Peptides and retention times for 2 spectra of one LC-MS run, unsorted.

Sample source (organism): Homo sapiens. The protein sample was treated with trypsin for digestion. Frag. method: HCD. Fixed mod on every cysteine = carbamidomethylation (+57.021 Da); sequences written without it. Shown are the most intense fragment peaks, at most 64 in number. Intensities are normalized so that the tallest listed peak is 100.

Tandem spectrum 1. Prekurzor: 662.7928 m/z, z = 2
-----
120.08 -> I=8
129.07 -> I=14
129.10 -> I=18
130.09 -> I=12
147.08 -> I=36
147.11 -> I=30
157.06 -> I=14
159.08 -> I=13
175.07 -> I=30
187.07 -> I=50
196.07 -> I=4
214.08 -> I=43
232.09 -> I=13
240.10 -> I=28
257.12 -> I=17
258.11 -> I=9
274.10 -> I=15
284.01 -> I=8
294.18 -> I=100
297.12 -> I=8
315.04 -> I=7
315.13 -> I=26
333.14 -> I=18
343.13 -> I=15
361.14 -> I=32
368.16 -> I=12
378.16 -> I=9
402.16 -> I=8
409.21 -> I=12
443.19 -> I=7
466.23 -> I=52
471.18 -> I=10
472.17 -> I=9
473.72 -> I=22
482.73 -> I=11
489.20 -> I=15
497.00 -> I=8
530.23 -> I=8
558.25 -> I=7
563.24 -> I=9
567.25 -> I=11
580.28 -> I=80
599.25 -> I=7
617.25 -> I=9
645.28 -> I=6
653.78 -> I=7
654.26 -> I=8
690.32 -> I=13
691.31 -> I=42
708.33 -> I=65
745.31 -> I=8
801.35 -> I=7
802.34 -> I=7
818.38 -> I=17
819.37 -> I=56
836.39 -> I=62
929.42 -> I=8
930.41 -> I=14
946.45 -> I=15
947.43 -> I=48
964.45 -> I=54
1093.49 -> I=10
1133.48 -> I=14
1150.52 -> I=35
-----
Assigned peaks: 147.11 (y1 +K); 294.18 (y2 +F); 409.21 (y3 +D); 466.23 (y4 +G); 580.28 (y5 +N); 708.33 (y6 +Q); 836.39 (y7 +Q); 964.45 (y8 +Q); 482.73 (y8++); 1093.49 (y9 +E); 1150.52 (y10 +G); 175.07 (b2 +SS); 232.09 (b3 +G); 361.14 (b4 +E); 489.20 (b5 +Q); 617.25 (b6 +Q); 745.31 (b7 +Q); 129.10 (y1-H2O); 130.09 (y1-NH3); 563.24 (y5-NH3); 690.32 (y6-H2O); 691.31 (y6-NH3); 818.38 (y7-H2O); 819.37 (y7-NH3); 947.43 (y8-NH3); 473.72 (y8-H2O++); 567.25 (y10-NH3++); 157.06 (b2-H2O); 214.08 (b3-H2O); 343.13 (b4-H2O); 471.18 (b5-H2O); 472.17 (b5-NH3); 147.08 (a2); 333.14 (a4); 653.78 (precursor-H2O++); 159.08 (internal GE-CO); 187.07 (internal GE); 240.10 (internal EQ-H2O); 257.12 (internal QQ); 258.11 (internal EQ); 274.10 (internal SGE); 297.12 (internal GEQ-H2O); 315.13 (internal GEQ); 402.16 (internal SGEQ); 443.19 (internal GEQQ); 120.08 (F immonium)
Top candidate: SSGEQQQNGDFK
Reliability: 0.99
Elution time: 25.7 minutes

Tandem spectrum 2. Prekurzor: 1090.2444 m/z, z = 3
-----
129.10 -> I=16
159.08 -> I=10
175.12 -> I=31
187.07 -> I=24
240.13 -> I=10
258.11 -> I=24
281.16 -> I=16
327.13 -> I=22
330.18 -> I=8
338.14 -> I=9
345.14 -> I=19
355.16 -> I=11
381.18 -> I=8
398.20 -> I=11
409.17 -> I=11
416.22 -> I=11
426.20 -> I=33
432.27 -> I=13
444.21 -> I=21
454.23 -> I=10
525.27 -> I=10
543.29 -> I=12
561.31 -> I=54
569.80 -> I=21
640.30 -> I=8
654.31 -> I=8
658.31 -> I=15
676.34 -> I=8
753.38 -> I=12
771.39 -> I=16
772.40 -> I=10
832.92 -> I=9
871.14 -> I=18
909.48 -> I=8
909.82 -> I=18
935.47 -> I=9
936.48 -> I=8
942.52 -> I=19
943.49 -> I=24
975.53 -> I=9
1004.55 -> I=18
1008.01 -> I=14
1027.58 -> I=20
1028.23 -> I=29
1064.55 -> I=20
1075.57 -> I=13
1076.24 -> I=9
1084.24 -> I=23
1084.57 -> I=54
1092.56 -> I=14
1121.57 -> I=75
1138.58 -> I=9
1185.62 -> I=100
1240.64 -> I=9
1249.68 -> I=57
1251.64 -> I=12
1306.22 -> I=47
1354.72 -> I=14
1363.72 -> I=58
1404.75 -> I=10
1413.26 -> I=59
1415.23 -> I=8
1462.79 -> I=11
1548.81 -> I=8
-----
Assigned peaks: 175.12 (y1 +R); 432.27 (y3 +TR); 561.31 (y4 +E); 281.16 (y4++); 676.34 (y5 +D); 1138.58 (y9); 569.80 (y9++); 943.49 (y16++); 1008.01 (y17++ +E); 1064.55 (y18++ +L); 1121.57 (y19++ +N); 1185.62 (y20++ +K); 1249.68 (y21++ +K); 1306.22 (y22++ +L); 1363.72 (y23++ +D); 1413.26 (y24++ +V); 1462.79 (y25++ +V); 1028.23 (y27+++ +AS); 187.07 (b2 +GE); 258.11 (b3 +A); 345.14 (b4 +S); 444.21 (b5 +V); 543.29 (b6 +V); 658.31 (b7 +D); 771.39 (b8 +L); 1027.58 (b10 +KK); 1240.64 (b23++); 1354.72 (b25++ +ID); 772.40 (y6-NH3); 935.47 (y7-NH3); 1404.75 (y24-NH3++); 327.13 (b4-H2O); 426.20 (b5-H2O); 525.27 (b6-H2O); 640.30 (b7-H2O); 753.38 (b8-H2O); 936.48 (b18-NH3++); 159.08 (a2); 416.22 (a5); 1084.24 (precursor-H2O+++); 1084.57 (precursor-NH3+++)
Top candidate: GEASVVDLKKNLEYAATVLESVYIDETRR
Reliability: 0.99
Elution time: 59.7 minutes